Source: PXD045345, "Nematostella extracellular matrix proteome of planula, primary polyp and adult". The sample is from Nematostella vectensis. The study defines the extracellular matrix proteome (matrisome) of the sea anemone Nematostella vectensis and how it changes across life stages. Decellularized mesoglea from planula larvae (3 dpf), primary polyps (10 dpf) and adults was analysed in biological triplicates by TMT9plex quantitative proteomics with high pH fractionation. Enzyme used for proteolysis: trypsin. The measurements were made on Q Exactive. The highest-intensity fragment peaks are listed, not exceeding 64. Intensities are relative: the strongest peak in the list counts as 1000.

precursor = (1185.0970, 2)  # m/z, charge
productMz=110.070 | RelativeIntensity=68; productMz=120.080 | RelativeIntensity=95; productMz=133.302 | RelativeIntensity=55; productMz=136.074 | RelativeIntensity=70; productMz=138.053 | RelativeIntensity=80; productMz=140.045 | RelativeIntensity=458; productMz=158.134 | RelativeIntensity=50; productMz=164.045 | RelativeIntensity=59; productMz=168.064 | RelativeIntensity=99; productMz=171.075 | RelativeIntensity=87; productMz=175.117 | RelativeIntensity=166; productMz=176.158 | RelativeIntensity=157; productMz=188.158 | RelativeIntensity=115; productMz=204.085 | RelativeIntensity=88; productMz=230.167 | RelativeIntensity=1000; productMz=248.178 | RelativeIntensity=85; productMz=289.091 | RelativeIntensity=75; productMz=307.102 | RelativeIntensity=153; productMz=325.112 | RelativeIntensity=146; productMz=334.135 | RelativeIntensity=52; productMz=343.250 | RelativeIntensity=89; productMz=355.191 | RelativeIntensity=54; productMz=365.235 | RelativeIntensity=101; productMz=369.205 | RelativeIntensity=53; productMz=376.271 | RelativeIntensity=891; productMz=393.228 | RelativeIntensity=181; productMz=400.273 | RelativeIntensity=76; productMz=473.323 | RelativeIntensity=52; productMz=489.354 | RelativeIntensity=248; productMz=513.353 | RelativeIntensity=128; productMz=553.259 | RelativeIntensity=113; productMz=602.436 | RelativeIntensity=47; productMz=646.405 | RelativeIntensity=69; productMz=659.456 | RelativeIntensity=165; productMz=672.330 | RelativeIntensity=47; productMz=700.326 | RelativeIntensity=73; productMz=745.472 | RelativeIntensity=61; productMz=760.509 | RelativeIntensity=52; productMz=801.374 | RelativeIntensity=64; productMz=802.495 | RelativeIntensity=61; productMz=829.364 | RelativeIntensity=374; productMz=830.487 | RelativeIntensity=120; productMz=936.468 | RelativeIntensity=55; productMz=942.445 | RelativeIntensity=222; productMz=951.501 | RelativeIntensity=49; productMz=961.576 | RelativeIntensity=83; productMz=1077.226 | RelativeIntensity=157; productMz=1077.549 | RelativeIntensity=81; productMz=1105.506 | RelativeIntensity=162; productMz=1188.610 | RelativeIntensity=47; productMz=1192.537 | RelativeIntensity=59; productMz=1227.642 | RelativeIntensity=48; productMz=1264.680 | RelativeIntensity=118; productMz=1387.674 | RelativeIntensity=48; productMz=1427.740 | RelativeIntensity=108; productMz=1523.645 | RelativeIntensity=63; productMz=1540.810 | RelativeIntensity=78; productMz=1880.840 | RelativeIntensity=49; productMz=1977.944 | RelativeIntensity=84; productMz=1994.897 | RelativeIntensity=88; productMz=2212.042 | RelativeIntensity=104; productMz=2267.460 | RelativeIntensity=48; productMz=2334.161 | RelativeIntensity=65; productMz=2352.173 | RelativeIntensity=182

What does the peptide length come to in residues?
The peptide is 16 residues long.

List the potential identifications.
(tmt)-YC(cam)FEIYSSENSTGLIK(tmt)
Posterior probability: 0.99

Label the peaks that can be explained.
intact tag = 230.167 | y1 = 376.271 | b4 = 829.364 | y2 = 489.354 | b5 = 942.445 | b1 = 393.228 | y4 = 659.456 | b6 = 1105.506 | y10 = 1264.680 | b2 = 553.259 | y11 = 1427.740 | a1 = 365.235 | imm F = 120.080 | y7 = 961.576 | y12 = 1540.810 | b3 = 700.326 | imm Y = 136.074 | a4 = 801.374 | b7 = 1192.537 | y5 = 760.509 | b14 = 1880.840 | a3 = 672.330 | y3 = 602.436